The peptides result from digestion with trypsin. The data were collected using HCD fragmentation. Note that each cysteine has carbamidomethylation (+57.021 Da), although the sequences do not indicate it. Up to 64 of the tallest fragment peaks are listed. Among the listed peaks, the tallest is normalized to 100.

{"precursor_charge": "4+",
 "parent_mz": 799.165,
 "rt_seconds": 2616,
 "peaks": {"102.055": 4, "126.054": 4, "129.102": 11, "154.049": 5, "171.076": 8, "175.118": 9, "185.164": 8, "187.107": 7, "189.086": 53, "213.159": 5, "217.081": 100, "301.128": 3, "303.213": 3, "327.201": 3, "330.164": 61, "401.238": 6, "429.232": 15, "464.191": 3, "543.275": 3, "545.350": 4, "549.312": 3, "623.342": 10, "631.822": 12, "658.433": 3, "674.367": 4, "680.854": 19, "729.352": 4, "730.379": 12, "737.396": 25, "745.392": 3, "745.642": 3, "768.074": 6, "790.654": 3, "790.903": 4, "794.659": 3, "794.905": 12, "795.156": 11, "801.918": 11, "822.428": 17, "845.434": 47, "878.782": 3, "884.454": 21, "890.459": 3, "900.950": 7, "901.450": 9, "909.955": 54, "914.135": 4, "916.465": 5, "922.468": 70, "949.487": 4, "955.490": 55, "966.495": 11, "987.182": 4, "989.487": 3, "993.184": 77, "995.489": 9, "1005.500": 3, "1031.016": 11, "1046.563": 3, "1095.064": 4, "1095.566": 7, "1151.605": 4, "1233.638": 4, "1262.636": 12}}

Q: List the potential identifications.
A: SELVNWYLKEIESEIDSEEELINKKR (99%)

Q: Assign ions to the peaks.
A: 175.118: y1, 303.213: y2, 545.350: y4, 658.433: y5, 623.342: y10++, 680.854: y11++, 737.396: y12++, 801.918: y13++, 845.434: y14++, 909.955: y15++, 966.495: y16++, 1031.016: y17++, 1095.064: y18++, 730.379: y18+++, 1151.605: y19++, 768.074: y19+++, 822.428: y20+++, 884.454: y21+++, 922.468: y22+++, 955.490: y23+++, 993.184: y24+++, 217.081: b2, 330.164: b3, 429.232: b4, 543.275: b5, 729.352: b6, 1005.500: b8, 1262.636: b10, 631.822: b10++, 900.950: y15-H2O++, 189.086: a2, 401.238: a4, 794.659: p-H2O++++, 794.905: p-NH3++++, 185.164: internal-LV-CO, 213.159: internal-LV, 301.128: internal-NW, 327.201: internal-LVN, 464.191: internal-NWY, 102.055: immonium E, 795.156: p-NH3++++ 13C, 901.450: y15-H2O++ 13C, 1095.566: y18++ 13C

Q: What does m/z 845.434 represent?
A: Ion: y14++. m/z: 845.434. Corresponds to the last 14 residues (SEIDSEEELINKKR), charge 2+.

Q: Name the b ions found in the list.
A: b2, b3, b4, b5, b6, b8 and b10.

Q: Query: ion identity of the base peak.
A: m/z 217.081, ion b2, the first 2 residues (SE), charge 1+.